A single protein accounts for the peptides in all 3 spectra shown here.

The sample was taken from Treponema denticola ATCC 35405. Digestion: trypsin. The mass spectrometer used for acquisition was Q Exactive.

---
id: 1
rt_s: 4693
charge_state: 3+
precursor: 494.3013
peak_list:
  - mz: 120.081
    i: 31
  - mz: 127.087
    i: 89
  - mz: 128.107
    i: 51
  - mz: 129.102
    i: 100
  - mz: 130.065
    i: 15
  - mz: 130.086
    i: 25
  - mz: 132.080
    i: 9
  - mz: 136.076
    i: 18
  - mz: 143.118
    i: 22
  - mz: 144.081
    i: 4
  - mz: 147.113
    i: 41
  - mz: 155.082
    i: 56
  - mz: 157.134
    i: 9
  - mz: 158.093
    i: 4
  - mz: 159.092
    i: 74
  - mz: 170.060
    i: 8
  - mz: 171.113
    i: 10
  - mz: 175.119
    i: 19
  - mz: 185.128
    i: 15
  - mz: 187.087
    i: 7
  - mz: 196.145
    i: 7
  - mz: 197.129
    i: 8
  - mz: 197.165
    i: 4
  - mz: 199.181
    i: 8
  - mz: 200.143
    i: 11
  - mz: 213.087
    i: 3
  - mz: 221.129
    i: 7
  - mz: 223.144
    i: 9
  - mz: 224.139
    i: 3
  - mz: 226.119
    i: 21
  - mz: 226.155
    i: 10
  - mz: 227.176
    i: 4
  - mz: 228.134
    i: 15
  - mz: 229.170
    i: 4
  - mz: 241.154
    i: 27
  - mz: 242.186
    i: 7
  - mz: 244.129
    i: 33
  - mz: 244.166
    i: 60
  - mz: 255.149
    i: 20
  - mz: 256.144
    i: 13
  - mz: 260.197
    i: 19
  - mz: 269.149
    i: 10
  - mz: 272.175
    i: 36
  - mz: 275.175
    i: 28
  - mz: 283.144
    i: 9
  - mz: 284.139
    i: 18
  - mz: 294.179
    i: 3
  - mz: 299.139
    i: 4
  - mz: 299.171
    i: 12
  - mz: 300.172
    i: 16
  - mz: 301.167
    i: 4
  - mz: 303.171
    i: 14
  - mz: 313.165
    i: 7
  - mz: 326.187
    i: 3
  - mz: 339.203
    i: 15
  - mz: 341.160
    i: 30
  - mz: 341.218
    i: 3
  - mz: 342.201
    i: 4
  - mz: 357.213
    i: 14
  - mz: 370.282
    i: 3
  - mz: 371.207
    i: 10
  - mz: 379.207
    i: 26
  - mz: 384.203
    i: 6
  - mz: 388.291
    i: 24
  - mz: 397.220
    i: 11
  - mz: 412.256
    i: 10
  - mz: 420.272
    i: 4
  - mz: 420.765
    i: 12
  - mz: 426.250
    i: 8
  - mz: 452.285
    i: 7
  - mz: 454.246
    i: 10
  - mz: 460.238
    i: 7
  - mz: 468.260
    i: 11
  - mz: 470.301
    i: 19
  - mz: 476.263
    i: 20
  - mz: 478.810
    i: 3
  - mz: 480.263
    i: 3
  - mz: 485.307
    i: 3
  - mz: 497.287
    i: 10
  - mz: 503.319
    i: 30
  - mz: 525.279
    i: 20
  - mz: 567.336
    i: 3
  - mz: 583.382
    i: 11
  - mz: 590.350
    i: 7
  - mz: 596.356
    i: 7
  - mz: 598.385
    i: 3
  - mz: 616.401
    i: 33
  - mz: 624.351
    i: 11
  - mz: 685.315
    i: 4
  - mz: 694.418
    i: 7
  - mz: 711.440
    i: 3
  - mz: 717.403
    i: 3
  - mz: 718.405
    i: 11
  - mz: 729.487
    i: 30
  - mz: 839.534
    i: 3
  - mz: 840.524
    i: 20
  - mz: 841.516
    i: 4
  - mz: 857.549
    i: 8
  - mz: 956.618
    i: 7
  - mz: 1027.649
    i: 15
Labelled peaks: 147.11 y_1+, 260.20 y_2+, 388.29 y_3+, 503.32 y_4+, 616.40 y_5+, 729.49 y_6+, 857.55 y_7+, 956.62 y_8+, 478.81 y_8++, 1027.65 y_9+, 155.08 b_2+, 341.16 b_3+, 454.25 b_4+, 525.28 b_5+, 624.35 b_6+, 129.10 y_1-H2O+, 130.09 y_1-NH3+, 242.19 y_2-H2O+, 370.28 y_3-H2O+, 485.31 y_4-H2O+, 839.53 y_7-H2O+, 840.52 y_7-NH3+, 420.27 y_7-H2O++, 420.77 y_7-NH3++, 470.30 y_8-NH3++, 127.09 a_2+, 313.17 a_3+, 426.25 a_4+, 497.29 a_5+, 596.36 a_6+, 299.17 AVQ internal, 341.22 VQL internal, 342.20 LLD internal, 357.21 LDK internal, 371.21 WLA internal, 397.22 PWL internal, 412.26 LAVQ internal, 468.26 PWLA internal, 159.09 imm W
Ranking: {"GPWLAVQLLDKLK": 0.99}

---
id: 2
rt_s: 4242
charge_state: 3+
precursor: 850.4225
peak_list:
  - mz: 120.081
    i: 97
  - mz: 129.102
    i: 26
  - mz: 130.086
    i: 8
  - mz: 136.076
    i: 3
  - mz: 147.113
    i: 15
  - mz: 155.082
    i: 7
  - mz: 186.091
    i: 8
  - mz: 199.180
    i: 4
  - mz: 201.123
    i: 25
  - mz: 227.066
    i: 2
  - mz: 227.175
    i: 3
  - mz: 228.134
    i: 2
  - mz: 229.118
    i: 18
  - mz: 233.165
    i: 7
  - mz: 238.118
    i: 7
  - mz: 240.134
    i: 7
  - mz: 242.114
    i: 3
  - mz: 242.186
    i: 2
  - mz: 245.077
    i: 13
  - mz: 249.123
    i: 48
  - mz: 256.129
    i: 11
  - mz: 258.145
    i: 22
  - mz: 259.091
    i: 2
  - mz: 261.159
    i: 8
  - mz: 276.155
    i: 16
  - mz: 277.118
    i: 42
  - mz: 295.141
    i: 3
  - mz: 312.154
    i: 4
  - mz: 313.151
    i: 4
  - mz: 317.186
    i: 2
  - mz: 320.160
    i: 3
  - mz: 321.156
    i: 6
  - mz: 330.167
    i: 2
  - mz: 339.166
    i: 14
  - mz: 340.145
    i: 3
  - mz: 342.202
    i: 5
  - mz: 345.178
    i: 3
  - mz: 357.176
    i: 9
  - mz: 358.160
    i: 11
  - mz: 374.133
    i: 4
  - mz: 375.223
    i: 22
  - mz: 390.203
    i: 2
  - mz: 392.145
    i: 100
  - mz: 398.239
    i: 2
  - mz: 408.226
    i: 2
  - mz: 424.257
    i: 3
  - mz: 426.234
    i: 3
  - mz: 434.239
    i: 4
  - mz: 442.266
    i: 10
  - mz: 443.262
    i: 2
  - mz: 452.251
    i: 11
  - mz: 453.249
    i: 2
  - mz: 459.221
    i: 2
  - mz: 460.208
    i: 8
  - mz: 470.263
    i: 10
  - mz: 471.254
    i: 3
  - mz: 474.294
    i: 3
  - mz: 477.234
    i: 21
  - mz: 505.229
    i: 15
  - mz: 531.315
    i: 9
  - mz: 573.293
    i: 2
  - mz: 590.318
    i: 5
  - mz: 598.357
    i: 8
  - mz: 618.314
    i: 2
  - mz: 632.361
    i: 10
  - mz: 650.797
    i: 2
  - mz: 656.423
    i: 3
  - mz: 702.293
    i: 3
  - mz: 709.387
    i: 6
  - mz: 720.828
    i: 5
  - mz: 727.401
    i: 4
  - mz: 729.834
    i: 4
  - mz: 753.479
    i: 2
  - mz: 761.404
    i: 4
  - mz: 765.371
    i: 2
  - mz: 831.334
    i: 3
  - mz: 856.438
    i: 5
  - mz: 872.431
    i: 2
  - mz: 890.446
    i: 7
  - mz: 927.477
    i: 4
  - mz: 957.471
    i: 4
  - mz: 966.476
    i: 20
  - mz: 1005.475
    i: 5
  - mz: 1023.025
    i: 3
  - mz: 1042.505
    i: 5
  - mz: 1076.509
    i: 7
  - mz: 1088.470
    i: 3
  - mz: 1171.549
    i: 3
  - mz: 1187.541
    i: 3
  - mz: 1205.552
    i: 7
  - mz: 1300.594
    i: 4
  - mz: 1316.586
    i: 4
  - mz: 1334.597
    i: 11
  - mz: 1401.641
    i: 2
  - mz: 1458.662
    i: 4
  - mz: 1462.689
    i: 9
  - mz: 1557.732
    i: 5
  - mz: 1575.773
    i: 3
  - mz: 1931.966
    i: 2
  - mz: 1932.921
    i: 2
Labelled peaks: 147.11 y_1+, 276.16 y_2+, 375.22 y_3+, 474.29 y_4+, 531.32 y_5+, 632.36 y_6+, 761.40 y_7+, 890.45 y_8+, 1005.48 y_9+, 1076.51 y_10+, 1205.55 y_11+, 1334.60 y_12+, 1462.69 y_13+, 1575.77 y_14+, 966.48 y_18++, 1023.03 y_19++, 277.12 b_2+, 392.15 b_3+, 505.23 b_4+, 618.31 b_5+, 129.10 y_1-H2O+, 130.09 y_1-NH3+, 258.15 y_2-H2O+, 872.43 y_8-H2O+, 1187.54 y_11-H2O+, 1316.59 y_12-H2O+, 957.47 y_18-H2O++, 374.13 b_3-H2O+, 249.12 a_2+, 477.23 a_4+, 590.32 a_5+, 155.08 PG internal, 199.18 IL-CO internal, 201.12 DI-CO internal, 227.07 ED-H2O internal, 227.18 IL internal, 229.12 DI internal, 238.12 PGT-H2O internal, 242.19 LK internal, 245.08 ED internal, 256.13 PGT internal, 259.09 EE internal, 342.20 DIL internal, 357.18 PGTT internal, 358.16 EDI internal, 470.26 PGTTL internal, 598.36 PGTTLK internal, 120.08 imm F
Ranking: {"FEDILPGTTLKEEADEETGVVEK": 0.99}

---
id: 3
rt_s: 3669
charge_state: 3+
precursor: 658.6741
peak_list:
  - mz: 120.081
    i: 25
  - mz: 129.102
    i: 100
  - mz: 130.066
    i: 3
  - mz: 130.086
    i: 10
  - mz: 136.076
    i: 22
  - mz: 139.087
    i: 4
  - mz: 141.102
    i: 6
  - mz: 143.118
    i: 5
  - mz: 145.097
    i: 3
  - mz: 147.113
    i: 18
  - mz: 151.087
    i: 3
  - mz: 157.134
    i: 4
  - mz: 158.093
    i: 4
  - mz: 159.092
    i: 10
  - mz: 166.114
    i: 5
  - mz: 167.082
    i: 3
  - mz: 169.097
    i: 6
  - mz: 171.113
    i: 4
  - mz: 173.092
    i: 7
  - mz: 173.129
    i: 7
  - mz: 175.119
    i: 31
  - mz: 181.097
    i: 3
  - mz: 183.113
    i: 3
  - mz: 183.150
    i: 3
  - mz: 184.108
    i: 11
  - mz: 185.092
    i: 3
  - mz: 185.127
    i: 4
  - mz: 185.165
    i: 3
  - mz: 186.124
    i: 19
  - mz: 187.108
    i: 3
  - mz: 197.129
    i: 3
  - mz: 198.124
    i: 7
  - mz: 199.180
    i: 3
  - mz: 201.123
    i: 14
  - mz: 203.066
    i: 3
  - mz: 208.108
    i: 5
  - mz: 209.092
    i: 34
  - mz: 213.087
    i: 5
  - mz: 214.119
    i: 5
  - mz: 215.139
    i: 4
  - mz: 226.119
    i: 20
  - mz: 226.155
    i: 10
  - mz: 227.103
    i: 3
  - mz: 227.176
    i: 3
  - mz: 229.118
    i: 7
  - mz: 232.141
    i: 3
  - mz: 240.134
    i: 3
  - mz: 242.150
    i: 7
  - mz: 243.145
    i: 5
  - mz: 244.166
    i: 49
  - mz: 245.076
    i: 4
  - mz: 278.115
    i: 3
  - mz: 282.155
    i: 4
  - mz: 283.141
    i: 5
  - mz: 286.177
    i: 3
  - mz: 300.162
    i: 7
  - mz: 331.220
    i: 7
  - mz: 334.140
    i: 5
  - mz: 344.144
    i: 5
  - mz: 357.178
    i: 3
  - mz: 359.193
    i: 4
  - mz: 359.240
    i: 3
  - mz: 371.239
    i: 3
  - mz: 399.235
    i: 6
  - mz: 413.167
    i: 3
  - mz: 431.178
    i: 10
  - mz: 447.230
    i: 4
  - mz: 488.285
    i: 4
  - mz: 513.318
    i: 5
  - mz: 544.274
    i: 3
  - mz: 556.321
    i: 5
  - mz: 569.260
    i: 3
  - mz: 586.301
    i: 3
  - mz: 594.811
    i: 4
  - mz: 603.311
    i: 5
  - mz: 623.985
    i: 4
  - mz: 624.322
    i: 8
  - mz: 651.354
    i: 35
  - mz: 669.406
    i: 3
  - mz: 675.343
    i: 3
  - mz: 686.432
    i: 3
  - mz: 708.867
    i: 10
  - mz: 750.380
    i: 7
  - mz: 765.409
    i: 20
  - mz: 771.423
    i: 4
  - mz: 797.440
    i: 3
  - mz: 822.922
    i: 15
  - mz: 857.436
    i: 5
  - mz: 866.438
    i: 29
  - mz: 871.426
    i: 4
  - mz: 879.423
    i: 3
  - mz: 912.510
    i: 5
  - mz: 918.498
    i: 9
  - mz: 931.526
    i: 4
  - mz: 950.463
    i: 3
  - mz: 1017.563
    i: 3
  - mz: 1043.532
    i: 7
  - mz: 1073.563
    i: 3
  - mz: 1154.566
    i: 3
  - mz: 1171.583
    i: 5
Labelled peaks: 175.12 y_1+, 331.22 y_2+, 166.11 y_2++, 686.43 y_5+, 594.81 y_9++, 651.35 y_10++, 708.87 y_11++, 765.41 y_12++, 822.92 y_13++, 866.44 y_14++, 243.15 b_2+, 158.09 y_1-NH3+, 556.32 y_4-NH3+, 669.41 y_5-NH3+, 399.24 y_6-H2O++, 1043.53 y_8-NH3+, 1171.58 y_9-NH3+, 586.30 y_9-NH3++, 857.44 y_14-H2O++, 226.12 b_2-NH3+, 344.14 DLD internal, 357.18 DIQ internal, 431.18 SDLD internal
Ranking: {"NKSDLDIQMNEILERR": 0.99}

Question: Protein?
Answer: DNA-directed RNA polymerase subunit beta' (rpoC, Q73JJ8).

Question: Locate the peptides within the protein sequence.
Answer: GPWLAVQLLDKLK (593-605), FEDILPGTTLKEEADEETGVVEK (1057-1079), NKSDLDIQMNEILERR (1384-1399).

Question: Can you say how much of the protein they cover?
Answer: Coverage: 52 of 1424 residues, 4%.